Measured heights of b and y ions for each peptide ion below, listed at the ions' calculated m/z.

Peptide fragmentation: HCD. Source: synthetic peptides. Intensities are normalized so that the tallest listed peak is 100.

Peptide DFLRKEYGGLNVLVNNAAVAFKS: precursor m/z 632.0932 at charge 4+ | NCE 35
106.0499 21 y1
234.1448 47 y2
263.1026 16 b2
311.6816 2 y6++
376.1867 5 b3
381.2133 25 y3
395.2163 2 b6++
452.2504 45 y4
461.2431 2 y9++
464.9138 2 b12+++
502.6086 3 b13+++
505.2587 3 b8++
532.2878 11 b4
533.7695 4 b9++
535.6313 2 b14+++
551.3188 40 y5
573.6457 6 b15+++
590.3115 12 b10++
611.6600 24 b16+++
622.3559 53 y6
635.3390 21 b17+++
647.3329 79 b11++
660.3828 3 b5
673.8750 3 y13++
693.3930 21 y7
696.8671 100 b12++
717.3954 2 y20+++
730.4170 2 y14++
753.4092 57 b13++
789.4254 11 b6
802.9434 19 b14++
807.4359 13 y8
859.9648 18 b15++
916.9863 11 b16++
921.4789 19 y9
952.4887 7 b7
988.0234 3 b18++
1020.5472 9 y10

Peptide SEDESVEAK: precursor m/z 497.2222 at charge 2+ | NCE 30
147.1128 21 y1
217.0819 54 b2
218.1499 25 y2
332.1089 19 b3
347.1925 16 y3
446.2609 9 y4
533.2930 25 y5
662.3356 19 y6
777.3625 100 y7
906.4051 5 y8

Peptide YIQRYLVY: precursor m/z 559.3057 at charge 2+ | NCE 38
182.0812 100 y1
277.1547 14 b2
281.1496 13 y2
561.3143 58 b4
724.3777 52 b5
837.4617 74 b6
841.4567 65 y6
936.5302 14 b7
954.5407 17 y7

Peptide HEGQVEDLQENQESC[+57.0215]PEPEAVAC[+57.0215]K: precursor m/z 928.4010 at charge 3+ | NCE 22
147.1128 3 y1
307.1435 11 y2
378.1806 41 y3
387.6944 4 y7++
477.2490 10 y4
500.7420 33 y9++
548.2861 5 y5
551.2573 9 b5
580.7574 21 y10++
583.2596 3 b10++
624.2734 9 y11++
640.2811 2 b11++
680.2998 10 b6
688.7947 4 y12++
704.3104 20 b12++
752.8240 3 y13++
768.8317 50 b13++
774.3815 31 y7
795.3268 11 b7
809.8455 3 y14++
812.3477 17 b14++
874.3667 11 y15++
892.3630 26 b15++
908.4108 14 b8
938.3960 5 y16++
1000.4768 100 y9
1005.4107 16 b17++
1036.4694 20 b9
1116.9728 3 y19++
1118.4584 3 b19++
1153.9769 14 b20++
1160.5074 24 y10
1165.5120 13 b10
1203.5111 18 b21++
1239.0297 4 b22++
1247.5394 28 y11
1279.5549 8 b11
1376.5820 11 y12
1407.6135 5 b12
1536.6561 12 b13
1623.6881 4 b14
1783.7188 13 b15

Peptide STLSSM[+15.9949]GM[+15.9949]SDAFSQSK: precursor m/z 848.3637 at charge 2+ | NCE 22
147.1128 9 y1
189.0870 10 b2
234.1448 40 y2
302.1711 14 b3
362.2034 19 y3
389.2031 30 b4
449.2354 80 y4
476.2351 5 b5
596.3038 31 y5
610.7498 8 y11++
623.2705 13 b6
654.2657 30 y12++
667.3409 23 y6
680.2920 7 b7
697.7817 100 y13++
754.3238 100 y14++
782.3679 15 y7
804.8477 6 y15++
827.3274 13 b8
869.4000 33 y8
914.3594 5 b9
1016.4354 11 y9
1029.3864 12 b10
1073.4568 54 y10
1100.4235 12 b11
1220.4922 31 y11
1247.4918 23 b12
1307.5242 40 y12
1334.5239 6 b13
1394.5563 34 y13
1462.5825 10 b14
1507.6404 3 y14
1549.6145 5 b15

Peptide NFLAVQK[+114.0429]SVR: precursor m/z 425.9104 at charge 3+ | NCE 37
175.1190 52 y1
262.1186 17 b2
274.1874 22 y2
302.1823 1 y4++
361.2194 100 y3
366.2116 5 y5++
375.2027 19 b3
415.7458 6 y6++
446.2398 4 b4
451.2643 2 y7++
603.3573 71 y4
731.4158 94 y5
830.4843 37 y6
901.5214 32 y7

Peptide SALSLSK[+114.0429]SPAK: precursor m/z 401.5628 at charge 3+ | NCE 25
147.1128 13 y1
159.0764 56 b2
218.1499 7 y2
272.1605 17 b3
315.2027 31 y3
322.6899 4 y5++
359.1925 10 b4
366.2060 15 y6++
402.2347 70 y4
422.7480 27 y7++
466.2640 29 y8++
472.2766 4 b5
522.8060 40 y9++
558.3246 5 y10++
644.3726 27 y5
731.4046 100 y6
844.4887 36 y7
931.5207 40 y8

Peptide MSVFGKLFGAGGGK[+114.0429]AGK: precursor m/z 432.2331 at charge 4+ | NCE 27
147.1128 7 y1
204.1343 14 y2
219.0798 22 b2
259.1583 6 y4++
275.1714 19 y3
287.6690 16 y5++
316.1797 17 y6++
318.1482 4 b3
344.6905 14 y7++
380.2090 7 y8++
408.7198 4 y9++
421.2386 3 y13+++
470.2614 13 y14+++
482.2540 2 y10++
503.2842 6 y15+++
517.3093 9 y4
532.2949 4 y16+++
538.7960 3 y11++
574.3307 31 y5
602.8435 13 y12++
631.3522 64 y6
688.3737 39 y7
704.8884 100 y14++
759.4108 8 y8
763.4171 6 b7
816.4323 19 y9
963.5007 18 y10
1076.5847 9 y11

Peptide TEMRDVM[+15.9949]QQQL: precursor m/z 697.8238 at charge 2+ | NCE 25
231.0975 18 b2
260.1605 37 y2
362.1380 3 b3
388.2191 9 y3
504.2179 20 b8++
516.2776 9 y4
518.2391 13 b4
568.2472 73 b9++
632.2764 100 b10++
633.2661 10 b5
663.3130 12 y5
732.3345 37 b6
879.3699 60 b7
1007.4285 55 b8
1135.4871 83 b9
1164.5500 7 y9
1263.5457 5 b10

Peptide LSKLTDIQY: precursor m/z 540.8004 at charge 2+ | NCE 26
182.0812 100 y1
201.1234 21 b2
310.1397 35 y2
329.2183 9 b3
329.6921 5 b6++
386.2342 18 b7++
423.2238 4 y3
442.3024 13 b4
450.2635 37 b8++
538.2507 3 y4
543.3501 23 b5
639.2985 3 y5
658.3770 74 b6
752.3825 3 y6
771.4611 91 b7
880.4775 15 y7
899.5197 62 b8
967.5095 19 y8